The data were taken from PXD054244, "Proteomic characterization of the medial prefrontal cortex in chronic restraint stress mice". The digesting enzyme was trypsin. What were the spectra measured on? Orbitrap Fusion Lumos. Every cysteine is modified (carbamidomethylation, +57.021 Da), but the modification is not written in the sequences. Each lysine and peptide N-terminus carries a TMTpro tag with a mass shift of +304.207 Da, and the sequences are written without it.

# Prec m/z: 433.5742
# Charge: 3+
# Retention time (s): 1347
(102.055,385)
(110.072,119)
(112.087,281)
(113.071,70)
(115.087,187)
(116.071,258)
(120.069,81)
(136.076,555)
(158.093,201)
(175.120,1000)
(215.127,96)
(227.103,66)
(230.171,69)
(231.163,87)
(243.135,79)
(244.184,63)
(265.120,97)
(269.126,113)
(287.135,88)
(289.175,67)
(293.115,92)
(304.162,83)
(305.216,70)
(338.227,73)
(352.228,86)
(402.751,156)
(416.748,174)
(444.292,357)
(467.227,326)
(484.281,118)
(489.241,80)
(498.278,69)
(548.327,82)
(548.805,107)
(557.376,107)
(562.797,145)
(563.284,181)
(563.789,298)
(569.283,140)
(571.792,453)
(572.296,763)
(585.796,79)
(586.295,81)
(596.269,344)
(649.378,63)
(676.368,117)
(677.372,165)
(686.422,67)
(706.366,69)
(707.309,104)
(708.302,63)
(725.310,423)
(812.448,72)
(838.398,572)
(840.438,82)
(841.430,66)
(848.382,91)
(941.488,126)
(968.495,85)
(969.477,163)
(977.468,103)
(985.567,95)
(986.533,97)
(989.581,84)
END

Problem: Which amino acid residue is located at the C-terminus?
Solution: The residue is arginine (R).

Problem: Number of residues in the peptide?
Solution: A total of 7 residues.

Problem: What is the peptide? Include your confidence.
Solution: RLEEYER
Estimated probability: 99%

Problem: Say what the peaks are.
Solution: E immonium at 102.055, R-NH3 immonium at 112.087, Y immonium at 136.076, y1-NH3 at 158.093, y1 at 175.120, b1^2 at 231.163, y2-NH3 at 287.135, y2 at 304.162, cleaved tag at 305.216, b3^2 at 352.228, b4^2 at 416.748, y3 at 467.227, b5^2 at 498.278, b2-NH3 at 557.376, b6^2 at 562.797, y4 at 596.269, b3-NH3 at 686.422, y5-H2O at 707.309, y5 at 725.310, y6 at 838.398

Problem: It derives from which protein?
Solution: RAS protein activator like 2 (Rasal2, E9PW37), residues 1153 to 1159.

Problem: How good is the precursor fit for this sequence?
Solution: A theoretical m/z of 433.5723 puts the error at +4.4 ppm.